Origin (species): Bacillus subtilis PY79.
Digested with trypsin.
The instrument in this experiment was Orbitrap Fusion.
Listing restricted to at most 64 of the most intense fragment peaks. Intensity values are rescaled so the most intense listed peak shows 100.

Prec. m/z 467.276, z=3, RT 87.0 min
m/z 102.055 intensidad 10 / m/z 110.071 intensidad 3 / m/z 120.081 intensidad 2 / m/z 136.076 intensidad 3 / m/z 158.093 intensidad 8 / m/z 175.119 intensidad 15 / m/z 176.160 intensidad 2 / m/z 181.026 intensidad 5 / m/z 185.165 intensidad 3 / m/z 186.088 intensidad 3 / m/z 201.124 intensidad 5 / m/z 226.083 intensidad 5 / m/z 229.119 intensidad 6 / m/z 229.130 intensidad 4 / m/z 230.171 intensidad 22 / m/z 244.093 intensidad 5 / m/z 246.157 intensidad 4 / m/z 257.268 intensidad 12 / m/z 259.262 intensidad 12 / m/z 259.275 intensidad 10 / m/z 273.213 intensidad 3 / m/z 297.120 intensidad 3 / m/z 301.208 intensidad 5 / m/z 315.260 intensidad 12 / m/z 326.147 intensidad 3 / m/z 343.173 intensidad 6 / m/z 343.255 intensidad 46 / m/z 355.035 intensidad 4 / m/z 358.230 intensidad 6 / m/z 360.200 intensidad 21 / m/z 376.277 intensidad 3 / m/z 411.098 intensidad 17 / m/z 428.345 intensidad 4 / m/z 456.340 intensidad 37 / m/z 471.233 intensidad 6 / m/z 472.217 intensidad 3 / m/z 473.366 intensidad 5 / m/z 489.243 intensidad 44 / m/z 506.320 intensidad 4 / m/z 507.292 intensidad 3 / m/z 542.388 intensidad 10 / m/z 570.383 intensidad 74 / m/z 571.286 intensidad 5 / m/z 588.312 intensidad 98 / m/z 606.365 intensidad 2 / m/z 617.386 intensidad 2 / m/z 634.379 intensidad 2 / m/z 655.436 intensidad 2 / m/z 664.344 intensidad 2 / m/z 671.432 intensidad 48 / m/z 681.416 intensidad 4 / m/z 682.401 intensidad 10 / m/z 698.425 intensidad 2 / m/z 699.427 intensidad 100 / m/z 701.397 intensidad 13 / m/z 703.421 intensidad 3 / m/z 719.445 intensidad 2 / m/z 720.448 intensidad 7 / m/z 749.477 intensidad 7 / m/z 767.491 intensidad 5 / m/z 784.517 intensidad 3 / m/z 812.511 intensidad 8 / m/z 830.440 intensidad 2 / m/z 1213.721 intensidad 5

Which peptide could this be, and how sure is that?
1) [TMT6plex]-LLNEIVENAR, 99%

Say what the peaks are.
ion	m/z
y(1)	175.12
y(2)	246.16
y(3)	360.20
y(4)	489.24
y(5)	588.31
y(6)	701.40
y(7)	830.44
b(1)	343.26
b(2)	456.34
b(3)	570.38
b(4)	699.43
b(5)	812.51
y(1)-NH3	158.09
y(2)-NH3	229.13
y(3)-NH3	343.17
y(4)-H2O	471.23
y(4)-NH3	472.22
y(5)-NH3	571.29
b(4)-H2O	681.42
b(4)-NH3	682.40
a(1)	315.26
a(2)	428.35
a(3)	542.39
a(4)	671.43
a(5)	784.52
internal NA	186.09
internal VE-CO	201.12
internal NE-H2O	226.08
internal VE	229.12
internal NE	244.09
imm. E	102.06
whole tag	230.17